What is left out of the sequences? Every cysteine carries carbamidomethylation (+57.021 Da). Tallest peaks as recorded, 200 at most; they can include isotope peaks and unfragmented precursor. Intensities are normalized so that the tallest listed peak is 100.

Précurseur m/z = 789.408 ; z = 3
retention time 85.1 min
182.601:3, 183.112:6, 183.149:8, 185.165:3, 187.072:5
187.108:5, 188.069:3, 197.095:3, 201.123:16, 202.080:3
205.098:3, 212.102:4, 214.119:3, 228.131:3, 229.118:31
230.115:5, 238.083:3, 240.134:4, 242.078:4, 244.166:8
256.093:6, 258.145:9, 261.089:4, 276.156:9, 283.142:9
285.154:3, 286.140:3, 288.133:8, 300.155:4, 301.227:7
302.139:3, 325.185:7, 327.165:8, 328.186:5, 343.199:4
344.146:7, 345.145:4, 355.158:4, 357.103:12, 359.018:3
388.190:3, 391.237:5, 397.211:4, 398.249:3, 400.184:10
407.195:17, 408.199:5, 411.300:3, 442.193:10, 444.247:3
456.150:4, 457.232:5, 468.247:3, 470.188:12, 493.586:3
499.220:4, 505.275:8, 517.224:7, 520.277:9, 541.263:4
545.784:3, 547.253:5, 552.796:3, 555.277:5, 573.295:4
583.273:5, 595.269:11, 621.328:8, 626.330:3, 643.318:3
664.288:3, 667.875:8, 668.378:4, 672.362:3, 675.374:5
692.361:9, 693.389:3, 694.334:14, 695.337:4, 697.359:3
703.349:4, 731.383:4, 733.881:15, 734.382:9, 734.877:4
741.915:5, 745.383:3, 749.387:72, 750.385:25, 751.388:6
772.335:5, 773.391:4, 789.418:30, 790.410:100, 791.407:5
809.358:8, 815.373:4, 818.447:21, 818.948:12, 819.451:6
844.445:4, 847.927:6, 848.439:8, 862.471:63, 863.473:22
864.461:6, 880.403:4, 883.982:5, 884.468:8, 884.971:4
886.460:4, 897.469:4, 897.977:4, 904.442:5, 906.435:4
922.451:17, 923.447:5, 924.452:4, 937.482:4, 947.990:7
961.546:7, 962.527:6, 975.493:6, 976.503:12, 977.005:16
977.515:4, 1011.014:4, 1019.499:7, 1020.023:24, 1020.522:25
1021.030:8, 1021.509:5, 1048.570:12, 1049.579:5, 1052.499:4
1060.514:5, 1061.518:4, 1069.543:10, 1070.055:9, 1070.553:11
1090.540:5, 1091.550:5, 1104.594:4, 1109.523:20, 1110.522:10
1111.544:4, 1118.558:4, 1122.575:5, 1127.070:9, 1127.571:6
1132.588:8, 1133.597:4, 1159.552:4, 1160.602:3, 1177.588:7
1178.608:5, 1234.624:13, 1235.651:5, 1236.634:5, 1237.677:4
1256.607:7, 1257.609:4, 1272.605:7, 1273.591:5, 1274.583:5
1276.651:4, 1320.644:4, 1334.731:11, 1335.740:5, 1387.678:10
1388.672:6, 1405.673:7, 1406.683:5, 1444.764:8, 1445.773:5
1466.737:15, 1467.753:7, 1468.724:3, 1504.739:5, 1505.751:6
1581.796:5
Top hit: IDVSGTVLDPIGESVIGATIMEK + a sodium ion in place of a proton (+21.982 Da) (site open)
Estimated confidence: 0.90
Organism: Segatella baroniae
Observed mass: 2365.202 Da
Peak annotations: 187.072 = GE internal, 187.108 = VS internal, 201.123 = a(2), 212.102 = GAT-H2O internal, 229.118 = b(2), 230.115 = GAT internal, 258.145 = y(2)-H2O, 261.089 = ME internal, 276.156 = y(2), 300.155 = IGE internal, 328.186 = b(3), 343.199 = IGAT internal, 397.211 = b(4)-H2O, 407.195 = y(3), 408.199 = y(3) isotope, 520.277 = y(4), 555.277 = b(6)-H2O, 573.295 = b(6), 621.328 = y(5), 672.362 = b(7), 692.361 = y(6), 731.383 = y(7)-H2O, 749.387 = y(7), 750.385 = y(7) isotope, 751.388 = y(7) 2nd isotope, 844.445 = y(8)-H2O, 847.927 = y(16)++, 862.471 = y(8), 863.473 = y(8) isotope, 897.469 = y(17)++, 897.977 = y(17)++ isotope, 904.442 = b(9)-H2O, 922.451 = b(9), 923.447 = b(9) isotope, 924.452 = b(9) 2nd isotope, 947.990 = y(18)++, 961.546 = y(9), 976.503 = y(19)++, 977.005 = y(19)++ isotope, 977.515 = y(19)++ 2nd isotope, 1011.014 = y(20)-H2O++, 1019.499 = b(10), 1020.023 = y(20)++, 1020.522 = y(20)++ isotope, 1021.030 = y(20)++ 2nd isotope, 1048.570 = y(10), 1049.579 = y(10) isotope, 1069.543 = y(21)++, 1104.594 = a(11), 1118.558 = y(22)-NH3++, 1127.070 = y(22)++, 1127.571 = y(22)++ isotope, 1132.588 = b(11), 1133.597 = b(11) isotope, 1160.602 = y(11)-NH3, 1234.624 = y(12), 1387.678 = b(14)-H2O, 1388.672 = b(14)-H2O isotope, 1405.673 = b(14), 1406.683 = b(14) isotope, 1444.764 = y(14), 1445.773 = y(14) isotope, 1504.739 = b(15), 1505.751 = b(15) isotope, 1581.796 = y(15)

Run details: The sample under study is from Segatella baroniae B14. Protein extraction, SDS-PAGE, in-gel tryptic digest, STAGE tips; nano-LC (C18, 110 min gradient) on Q Exactive HF-X, label-free quantification with MaxQuant. Experimental condition: strain: B14; material: cells; medium: M2-B. Protease used: trypsin. Fragmentation mode: HCD.